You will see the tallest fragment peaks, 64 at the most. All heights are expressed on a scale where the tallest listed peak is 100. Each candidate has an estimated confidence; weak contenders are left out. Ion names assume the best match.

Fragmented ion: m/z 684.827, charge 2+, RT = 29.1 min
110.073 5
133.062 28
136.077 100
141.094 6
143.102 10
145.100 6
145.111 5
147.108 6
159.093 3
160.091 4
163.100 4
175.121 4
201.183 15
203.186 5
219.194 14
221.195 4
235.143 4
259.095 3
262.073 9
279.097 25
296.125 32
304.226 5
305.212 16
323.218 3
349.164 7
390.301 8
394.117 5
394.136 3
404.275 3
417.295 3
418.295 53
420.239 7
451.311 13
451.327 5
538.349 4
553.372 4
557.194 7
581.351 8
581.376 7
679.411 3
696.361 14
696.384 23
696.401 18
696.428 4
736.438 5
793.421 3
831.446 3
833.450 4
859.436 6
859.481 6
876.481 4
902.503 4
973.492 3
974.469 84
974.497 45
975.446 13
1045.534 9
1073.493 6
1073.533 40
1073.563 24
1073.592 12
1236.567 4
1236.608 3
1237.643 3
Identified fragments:
mz,ion
133.062,y1 +N
296.125,y2 +Y
418.295,b1 +(itraq8)-I
581.351,b2 +Y
696.384,b3 +D
859.436,b4 +Y
974.469,b5 +D
1073.533,b6 +V
1236.608,b7 +Y
279.097,y2-NH3
390.301,a1
553.372,a2
831.446,a4
136.077,immonium Y
305.212,whole tag
Match: (itraq8)-IYDYDVYN (prob. 0.99)
Modifications: an iTRAQ 8-plex tag on the N-terminus
Elemental formula: C57[13C]7H89N12[15N]O20
Calculated mass: 1367.6552 Da
Explained intensity: 54%
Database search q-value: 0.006
Cleavage: one end was not made by the enzyme
Residues whose order the peaks leave open: none

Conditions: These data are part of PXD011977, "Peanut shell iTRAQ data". Sample origin: Arachis hypogaea. Recorded for this sample: run type: fraction series; material: shell; extract: high-pH reversed-phase peptide fraction; itraq channels: mixed treatment conditions. Enzyme: trypsin. Mass spectrometer used: TripleTOF 5600.